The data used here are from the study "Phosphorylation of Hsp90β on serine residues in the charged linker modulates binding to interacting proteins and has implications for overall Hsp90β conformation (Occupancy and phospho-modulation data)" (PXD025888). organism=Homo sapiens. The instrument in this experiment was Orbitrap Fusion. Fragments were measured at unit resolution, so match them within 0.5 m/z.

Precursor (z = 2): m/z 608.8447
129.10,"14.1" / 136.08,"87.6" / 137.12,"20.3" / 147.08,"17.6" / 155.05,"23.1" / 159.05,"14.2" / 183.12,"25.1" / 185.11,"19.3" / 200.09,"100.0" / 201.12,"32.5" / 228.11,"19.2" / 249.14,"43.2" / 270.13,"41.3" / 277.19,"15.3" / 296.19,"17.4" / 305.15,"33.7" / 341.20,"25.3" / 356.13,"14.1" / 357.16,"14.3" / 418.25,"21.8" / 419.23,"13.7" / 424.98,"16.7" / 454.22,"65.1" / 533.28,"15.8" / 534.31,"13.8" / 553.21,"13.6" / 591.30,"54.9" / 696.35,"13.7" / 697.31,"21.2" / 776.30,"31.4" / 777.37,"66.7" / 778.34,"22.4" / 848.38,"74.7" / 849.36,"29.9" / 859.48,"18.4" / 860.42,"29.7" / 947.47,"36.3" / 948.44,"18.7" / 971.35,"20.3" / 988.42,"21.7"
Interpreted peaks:
129.10,a2
159.05,W immonium
185.11,y1
270.13,b3
296.19,y5++
341.20,a4
357.16,y3
424.98,y7++
454.22,y4
591.30,y5
777.37,y6
778.34,y6 isotope
848.38,y7
849.36,y7 isotope
860.42,b8
947.47,y8
948.44,y8 isotope
Rank 1: VGIVAWHPTAR[Label:13C(6)15N(4)]
Confidence: firm
Calculated mass: 1215.6752 Da; Share of listed intensity explained: 47%; Bond coverage: 7 of 10; Protein match: Coronin-1C (CORO1C, Q9ULV4); Precursor neutral mass: 1215.675 Da; Order taken from the database: V1-I3, T9-A10